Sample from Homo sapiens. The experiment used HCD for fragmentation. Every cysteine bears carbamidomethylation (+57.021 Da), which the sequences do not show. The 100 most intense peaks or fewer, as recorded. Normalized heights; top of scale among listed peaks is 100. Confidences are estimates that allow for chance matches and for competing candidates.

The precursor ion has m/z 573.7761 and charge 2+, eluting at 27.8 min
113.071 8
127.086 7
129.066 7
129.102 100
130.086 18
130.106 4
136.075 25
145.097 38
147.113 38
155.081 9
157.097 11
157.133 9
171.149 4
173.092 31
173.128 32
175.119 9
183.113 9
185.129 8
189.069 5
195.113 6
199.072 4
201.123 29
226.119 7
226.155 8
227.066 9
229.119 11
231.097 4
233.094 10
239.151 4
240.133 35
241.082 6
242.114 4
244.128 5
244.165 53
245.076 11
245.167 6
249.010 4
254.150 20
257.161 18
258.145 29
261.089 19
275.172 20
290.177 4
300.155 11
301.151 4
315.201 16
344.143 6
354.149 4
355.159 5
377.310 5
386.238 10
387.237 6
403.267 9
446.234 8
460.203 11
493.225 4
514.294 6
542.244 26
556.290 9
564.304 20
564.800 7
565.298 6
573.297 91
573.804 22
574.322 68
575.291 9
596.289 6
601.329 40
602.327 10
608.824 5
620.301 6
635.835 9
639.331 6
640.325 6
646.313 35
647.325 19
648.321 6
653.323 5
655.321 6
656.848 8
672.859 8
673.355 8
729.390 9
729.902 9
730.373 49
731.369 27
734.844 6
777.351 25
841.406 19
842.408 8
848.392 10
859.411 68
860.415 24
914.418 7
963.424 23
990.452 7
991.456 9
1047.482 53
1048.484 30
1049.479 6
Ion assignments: 147.113 y(1), 244.165 y(2), 315.201 y(3), 386.238 y(4), 514.294 y(5), 601.329 y(6), 730.373 y(7), 859.411 y(8), 990.452 y(9), 1047.482 y(10), 157.097 b(2), 130.086 y(1)-NH3, 226.155 y(2)-H2O, 841.406 y(8)-H2O, 129.102 a(2), 240.133 internal-AAP, 130.106 a(2) isotope, 245.167 y(2) isotope, 387.237 y(4) isotope, 602.327 y(6) isotope, 731.369 y(7) isotope, 842.408 y(8)-H2O isotope, 860.415 y(8) isotope, 991.456 y(9) isotope, 1048.484 y(10) isotope, 1049.479 y(10) 2nd isotope
Assignment: VGMEESQAAPK
Confidence: near certain, 99%
Modified residues: none
Calculated monoisotopic mass: 1145.5387 Da
Error: -0.9 ppm
Bond coverage: 10 of 10
Precursor neutral mass: 1145.538 Da
Order not shown by the fragments: none